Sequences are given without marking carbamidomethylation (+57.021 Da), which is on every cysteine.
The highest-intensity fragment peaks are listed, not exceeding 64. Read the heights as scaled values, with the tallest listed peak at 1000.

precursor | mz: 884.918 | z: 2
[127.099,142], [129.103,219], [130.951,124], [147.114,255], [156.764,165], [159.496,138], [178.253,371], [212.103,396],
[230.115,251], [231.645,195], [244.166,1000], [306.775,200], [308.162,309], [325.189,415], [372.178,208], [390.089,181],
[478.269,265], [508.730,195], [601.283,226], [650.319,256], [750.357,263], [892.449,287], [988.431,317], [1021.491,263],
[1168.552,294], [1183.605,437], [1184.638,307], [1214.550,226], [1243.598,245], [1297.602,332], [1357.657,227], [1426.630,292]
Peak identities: 244.166 y2+ | 325.189 b3-H2O+ | 212.103 b2-H2O+ | 1297.602 y11+ | 988.431 b8-H2O+ | 1168.552 y10+ | 1426.630 y12+ | 892.449 y8+ | 478.269 y4+ | 1021.491 y9+ | 650.319 y6+ | 147.114 y1+ | 230.115 b2+ | 601.283 b5+ | 129.103 y1-H2O+ | 372.178 LEE internal
Proposed sequence: QTLEEFEELGDAYPK
Confidence: secure, 99%
Alternative assignments: none in contention
Elemental formula: C79H117N17O29
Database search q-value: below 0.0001
Protein match: tRNA (adenine(58)-N(1))-methyltransferase catalytic subunit TRMT61A (CELE_W02A11.1, G5EGR8)
Protein positions: 250-264
Precursor neutral mass: 1767.821 Da

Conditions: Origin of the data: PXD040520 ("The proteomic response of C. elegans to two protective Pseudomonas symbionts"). Sample source (organism): Caenorhabditis elegans. Digest: trypsin. The measurements used Orbitrap Fusion Lumos as the mass spectrometer and HCD for fragmentation.